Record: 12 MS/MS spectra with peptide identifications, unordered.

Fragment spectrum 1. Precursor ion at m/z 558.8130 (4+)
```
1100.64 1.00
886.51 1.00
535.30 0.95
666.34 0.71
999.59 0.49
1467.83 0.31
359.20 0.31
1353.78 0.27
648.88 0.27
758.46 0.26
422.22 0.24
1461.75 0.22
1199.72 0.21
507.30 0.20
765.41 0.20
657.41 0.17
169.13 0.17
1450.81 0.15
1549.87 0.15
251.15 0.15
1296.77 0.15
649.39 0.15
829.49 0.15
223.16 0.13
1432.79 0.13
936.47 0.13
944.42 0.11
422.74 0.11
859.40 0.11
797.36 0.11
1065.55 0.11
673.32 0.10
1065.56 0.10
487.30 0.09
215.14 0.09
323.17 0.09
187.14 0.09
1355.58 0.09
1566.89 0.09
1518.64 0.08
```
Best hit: HIGNIMVNGPVTLGATGLKPSR [0.99]
Error: +0.9 ppm | Bond coverage: 16 of 21 | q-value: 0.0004 | Protein's organism: Nematostella vectensis
Ion assignments:
187.14,internal-TL-CO
215.14,internal-TL
223.16,a2
251.15,b2
359.20,y3
422.22,b4
487.30,y4
507.30,a5
535.30,b5
648.88,y13 2+
657.41,y6
666.34,b6
758.46,y7
765.41,b7
829.49,y8
886.51,y9
936.47,b9
999.59,y10
1100.64,y11
1199.72,y12
1296.77,y13
1353.78,y14
1450.81,y15-NH3
1467.83,y15
1549.87,y16-NH3
1566.89,y16

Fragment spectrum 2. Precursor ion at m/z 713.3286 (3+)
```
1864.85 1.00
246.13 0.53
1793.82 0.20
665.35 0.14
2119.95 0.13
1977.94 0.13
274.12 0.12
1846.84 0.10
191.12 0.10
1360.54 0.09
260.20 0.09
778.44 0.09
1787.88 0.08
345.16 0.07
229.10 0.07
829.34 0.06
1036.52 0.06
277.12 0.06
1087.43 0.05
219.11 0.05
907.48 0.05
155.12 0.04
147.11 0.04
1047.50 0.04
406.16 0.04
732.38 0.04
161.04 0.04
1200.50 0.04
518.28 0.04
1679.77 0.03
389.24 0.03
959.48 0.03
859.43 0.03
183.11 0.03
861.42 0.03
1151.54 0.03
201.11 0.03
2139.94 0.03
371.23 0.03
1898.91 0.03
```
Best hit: C[Carbamidomethyl]LANNREEDEEIFEELK [0.99]
Error: +0.3 ppm | Bond coverage: 13 of 16 | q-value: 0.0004 | Protein's organism: Nematostella vectensis
Ion assignments:
147.11,y1
246.13,a2
260.20,y2
274.12,b2
277.12,internal-FE
345.16,b3
371.23,y3-H2O
389.24,y3
406.16,internal-FEE
518.28,y4
665.35,y5
778.44,y6
907.48,y7
1036.52,y8
1151.54,y9
1360.54,b11
1679.77,y13
1793.82,y14
1846.84,y15-H2O
1864.85,y15
1977.94,y16

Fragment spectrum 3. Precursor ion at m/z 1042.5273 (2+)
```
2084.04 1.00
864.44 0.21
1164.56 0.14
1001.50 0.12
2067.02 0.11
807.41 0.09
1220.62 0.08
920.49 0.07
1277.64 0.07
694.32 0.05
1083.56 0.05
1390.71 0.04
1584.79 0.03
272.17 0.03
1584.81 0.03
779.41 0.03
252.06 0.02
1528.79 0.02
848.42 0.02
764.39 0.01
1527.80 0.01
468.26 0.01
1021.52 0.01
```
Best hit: AGGSVQGHLIYHPNSFFPR [0.90]
Error: +0.6 ppm | Bond coverage: 8 of 18 | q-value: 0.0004 | Protein's organism: Nematostella vectensis
Ion assignments:
272.17,y2
694.32,b8
779.41,a9
807.41,b9
848.42,y14-NH3 2+
864.44,y7
920.49,b10
1001.50,y8
1083.56,b11
1164.56,y9
1220.62,b12
1277.64,y10
1390.71,y11
1527.80,y12
1584.81,y13
2084.04,parent

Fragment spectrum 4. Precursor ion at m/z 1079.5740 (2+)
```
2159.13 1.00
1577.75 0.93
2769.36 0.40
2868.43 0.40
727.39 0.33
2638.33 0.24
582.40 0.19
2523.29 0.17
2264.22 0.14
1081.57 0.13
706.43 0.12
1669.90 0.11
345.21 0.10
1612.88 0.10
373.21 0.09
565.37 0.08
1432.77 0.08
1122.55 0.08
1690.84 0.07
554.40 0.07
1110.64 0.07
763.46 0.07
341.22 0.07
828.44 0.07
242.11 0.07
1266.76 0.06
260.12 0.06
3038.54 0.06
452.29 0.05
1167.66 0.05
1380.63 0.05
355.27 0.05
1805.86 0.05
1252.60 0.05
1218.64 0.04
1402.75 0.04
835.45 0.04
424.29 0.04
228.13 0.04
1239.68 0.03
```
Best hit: KIINLPVEEMYTPPMNIR [0.90]
Error: +0.4 ppm | Bond coverage: 7 of 17 | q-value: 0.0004 | Protein's organism: Nematostella vectensis
Ion assignments:
355.27,b3
452.29,b4-NH3
554.40,a5
565.37,b5-NH3
582.40,b5
727.39,y6
828.44,y7
1122.55,y9
1167.66,b10
1380.63,y11

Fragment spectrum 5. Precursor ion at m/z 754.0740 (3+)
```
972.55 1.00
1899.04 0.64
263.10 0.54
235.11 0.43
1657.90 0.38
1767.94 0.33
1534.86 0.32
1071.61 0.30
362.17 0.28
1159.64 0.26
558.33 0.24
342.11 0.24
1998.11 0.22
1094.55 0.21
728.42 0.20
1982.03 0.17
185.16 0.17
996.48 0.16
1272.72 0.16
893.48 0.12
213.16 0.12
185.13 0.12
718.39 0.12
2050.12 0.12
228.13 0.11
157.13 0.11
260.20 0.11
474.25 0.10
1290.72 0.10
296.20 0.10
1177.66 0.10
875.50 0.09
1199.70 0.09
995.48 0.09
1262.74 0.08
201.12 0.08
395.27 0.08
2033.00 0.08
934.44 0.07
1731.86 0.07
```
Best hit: DFVLQSEEIKPSDKGDVLIK [0.90]
Error: +0.2 ppm | Bond coverage: 7 of 19 | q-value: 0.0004 | Protein's organism: Nematostella vectensis
Ion assignments:
185.16,internal-VL-CO
213.16,internal-VL
235.11,a2
260.20,y2
263.10,b2
362.17,b3
893.48,y16 2+
1071.61,y10
1199.70,y11
1657.90,y15
1767.94,y16-H2O
1899.04,y17
1998.11,y18

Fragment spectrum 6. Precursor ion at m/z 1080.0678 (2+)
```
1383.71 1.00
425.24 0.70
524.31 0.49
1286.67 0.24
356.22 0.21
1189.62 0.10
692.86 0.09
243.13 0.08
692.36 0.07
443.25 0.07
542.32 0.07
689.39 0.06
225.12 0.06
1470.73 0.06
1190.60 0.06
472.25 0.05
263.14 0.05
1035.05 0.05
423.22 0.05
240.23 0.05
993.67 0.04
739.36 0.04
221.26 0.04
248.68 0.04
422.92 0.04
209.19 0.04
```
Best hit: [Acetyl]-SLLSVFSPPPGPDTVTVFEK [0.90]
Error: +0.6 ppm | Bond coverage: 9 of 19 | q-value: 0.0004 | Protein's organism: Nematostella vectensis
Ion assignments:
225.12,b2-H2O
243.13,b2
356.22,b3
423.22,y3
425.24,b4-H2O
443.25,b4
524.31,b5-H2O
542.32,b5
689.39,b6
692.36,y13 2+
1189.62,y11
1286.67,y12
1383.71,y13
1470.73,y14

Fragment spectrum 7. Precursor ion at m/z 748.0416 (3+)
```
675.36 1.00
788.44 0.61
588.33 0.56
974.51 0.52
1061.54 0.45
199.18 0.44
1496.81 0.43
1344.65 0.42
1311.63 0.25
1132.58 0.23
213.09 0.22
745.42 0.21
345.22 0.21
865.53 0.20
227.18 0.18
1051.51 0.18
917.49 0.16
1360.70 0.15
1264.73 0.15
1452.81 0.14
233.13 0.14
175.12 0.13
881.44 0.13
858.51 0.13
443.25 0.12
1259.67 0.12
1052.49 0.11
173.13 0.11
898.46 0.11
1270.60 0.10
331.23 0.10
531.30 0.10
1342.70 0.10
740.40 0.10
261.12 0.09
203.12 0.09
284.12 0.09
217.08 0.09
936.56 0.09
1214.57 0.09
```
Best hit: LISEINNNPDASGELSGWGLR [0.99]
Error: +0.2 ppm | Bond coverage: 13 of 20 | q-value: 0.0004
Ion assignments:
175.12,y1
199.18,a2
213.09,internal-PD
217.08,internal-SE
227.18,b2
284.12,internal-PDA
345.22,y3
443.25,b4
531.30,y4
588.33,y5
675.36,y6
788.44,y7
881.44,b8-NH3
898.46,b8
917.49,y8
974.51,y9
1061.54,y10
1132.58,y11
1344.65,y13

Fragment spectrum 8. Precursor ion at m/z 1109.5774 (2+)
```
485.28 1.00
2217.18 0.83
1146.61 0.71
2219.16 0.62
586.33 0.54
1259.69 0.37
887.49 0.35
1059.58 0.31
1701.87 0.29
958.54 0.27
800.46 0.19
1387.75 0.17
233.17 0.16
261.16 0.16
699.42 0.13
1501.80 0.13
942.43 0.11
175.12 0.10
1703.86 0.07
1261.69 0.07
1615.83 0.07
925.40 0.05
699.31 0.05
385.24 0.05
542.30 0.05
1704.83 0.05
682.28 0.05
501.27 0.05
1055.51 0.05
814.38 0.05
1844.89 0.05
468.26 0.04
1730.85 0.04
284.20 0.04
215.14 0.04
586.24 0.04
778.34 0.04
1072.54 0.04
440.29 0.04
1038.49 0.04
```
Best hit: FILNDNNQLSTASTLTPNVR [0.99]
Error: +0.6 ppm | Bond coverage: 16 of 19 | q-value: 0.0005
Ion assignments:
175.12,y1
215.14,internal-TL
233.17,a2
261.16,b2
468.26,y4-NH3
485.28,y4
586.33,y5
699.42,y6
800.46,y7
814.38,b7-NH3
887.49,y8
942.43,b8-NH3
958.54,y9
1055.51,b9-NH3
1059.58,y10
1072.54,b9
1146.61,y11
1259.69,y12
1387.75,y13
1501.80,y14
1615.83,y15
1730.85,y16
1844.89,y17

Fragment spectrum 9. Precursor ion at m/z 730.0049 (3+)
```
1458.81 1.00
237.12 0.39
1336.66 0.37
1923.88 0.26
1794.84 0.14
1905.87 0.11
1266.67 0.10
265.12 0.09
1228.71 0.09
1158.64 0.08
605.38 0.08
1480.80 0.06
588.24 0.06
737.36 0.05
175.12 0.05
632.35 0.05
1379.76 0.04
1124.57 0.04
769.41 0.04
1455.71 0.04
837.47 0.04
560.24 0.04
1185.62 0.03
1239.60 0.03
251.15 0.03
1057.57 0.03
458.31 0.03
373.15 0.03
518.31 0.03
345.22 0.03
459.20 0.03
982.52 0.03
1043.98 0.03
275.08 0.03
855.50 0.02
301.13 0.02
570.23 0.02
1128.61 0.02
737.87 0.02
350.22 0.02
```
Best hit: TYESAYHPDTGETMFILGR [0.99]
Error: -0.6 ppm | Bond coverage: 12 of 18 | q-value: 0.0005
Ion assignments:
175.12,y1
237.12,a2
265.12,b2
301.13,internal-YH
345.22,y3
458.31,y4
459.20,internal-SAYH
605.38,y5
737.36,y13 2+
837.47,y7
1043.98,y18 2+
1124.57,y10
1239.60,y11
1336.66,y12
1455.71,y13-H2O
1794.84,y16
1905.87,y17-H2O
1923.88,y17

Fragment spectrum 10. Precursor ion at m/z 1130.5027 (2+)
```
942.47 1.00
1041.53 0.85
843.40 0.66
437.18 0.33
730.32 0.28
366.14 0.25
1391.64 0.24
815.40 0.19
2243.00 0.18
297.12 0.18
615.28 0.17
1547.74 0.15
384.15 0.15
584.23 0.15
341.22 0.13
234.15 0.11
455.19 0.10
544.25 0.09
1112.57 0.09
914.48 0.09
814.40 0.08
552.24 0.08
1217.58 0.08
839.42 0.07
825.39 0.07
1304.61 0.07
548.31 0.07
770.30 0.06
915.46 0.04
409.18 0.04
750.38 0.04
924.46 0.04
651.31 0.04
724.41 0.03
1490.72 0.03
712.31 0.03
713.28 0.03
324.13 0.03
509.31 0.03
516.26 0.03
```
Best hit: [Gln->pyro-Glu]-QGQSAEEGVSSSNTTHENSISK [0.99]
Error: +0.9 ppm | Bond coverage: 13 of 21 | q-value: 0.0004 | Protein's organism: Nematostella vectensis
Ion assignments:
234.15,y2
297.12,b3
366.14,b4-H2O
384.15,b4
437.18,b5-H2O
455.19,b5
548.31,y5
584.23,b6
713.28,b7
770.30,b8
814.40,y7
915.46,y8
1217.58,y11
1304.61,y12
1391.64,y13
1490.72,y14
1547.74,y15

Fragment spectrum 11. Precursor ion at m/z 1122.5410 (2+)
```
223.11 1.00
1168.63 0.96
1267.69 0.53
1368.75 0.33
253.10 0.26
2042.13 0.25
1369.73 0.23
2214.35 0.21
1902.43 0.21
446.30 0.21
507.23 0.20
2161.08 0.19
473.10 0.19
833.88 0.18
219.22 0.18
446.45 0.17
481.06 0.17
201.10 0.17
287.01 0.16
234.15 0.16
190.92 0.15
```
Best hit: SYSDPYYTVAEFLDFLVSK [0.90]
Error: +0.0 ppm | Bond coverage: 5 of 18 | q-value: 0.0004 | Protein's organism: Nematostella vectensis
Ion assignments:
223.11,a2
234.15,y2
446.30,y4
1168.63,y10
1267.69,y11
1368.75,y12

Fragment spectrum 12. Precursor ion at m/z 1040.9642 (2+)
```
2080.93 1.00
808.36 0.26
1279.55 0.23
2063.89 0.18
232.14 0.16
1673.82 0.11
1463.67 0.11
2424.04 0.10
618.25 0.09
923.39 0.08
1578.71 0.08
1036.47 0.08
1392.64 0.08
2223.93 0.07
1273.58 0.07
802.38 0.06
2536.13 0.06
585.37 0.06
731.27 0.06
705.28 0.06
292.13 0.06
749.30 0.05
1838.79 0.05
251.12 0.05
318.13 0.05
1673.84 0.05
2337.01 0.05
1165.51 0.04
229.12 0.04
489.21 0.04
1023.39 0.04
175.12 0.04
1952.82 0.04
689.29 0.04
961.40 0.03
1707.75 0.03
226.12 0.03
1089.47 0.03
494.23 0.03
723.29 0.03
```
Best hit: KNMEDAINELDGQEFDGR [0.99]
Error: -1.4 ppm | Bond coverage: 14 of 17 | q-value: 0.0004 | Protein's organism: Nematostella vectensis
Ion assignments:
175.12,y1
226.12,b2-NH3
229.12,internal-LD
232.14,y2
494.23,y4
618.25,b5
689.29,b6
802.38,b7
808.36,y7
923.39,y8
1036.47,y9
1165.51,y10
1273.58,b11
1279.55,y11
1392.64,y12
1463.67,y13
1578.71,y14
1707.75,y15
1838.79,y16
1952.82,y17
2080.93,parent

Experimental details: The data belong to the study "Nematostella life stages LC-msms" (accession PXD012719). Source species: Nematostella vectensis. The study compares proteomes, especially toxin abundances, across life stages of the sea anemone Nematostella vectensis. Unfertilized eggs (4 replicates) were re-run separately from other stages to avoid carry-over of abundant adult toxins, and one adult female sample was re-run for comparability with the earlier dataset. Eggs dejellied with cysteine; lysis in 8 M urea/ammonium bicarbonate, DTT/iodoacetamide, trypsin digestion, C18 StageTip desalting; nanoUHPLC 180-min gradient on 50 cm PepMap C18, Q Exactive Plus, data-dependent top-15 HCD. Proteolytic enzyme: trypsin. Peaks come from MaxQuant's processed lists, in which most multiply charged fragments are given as 1+.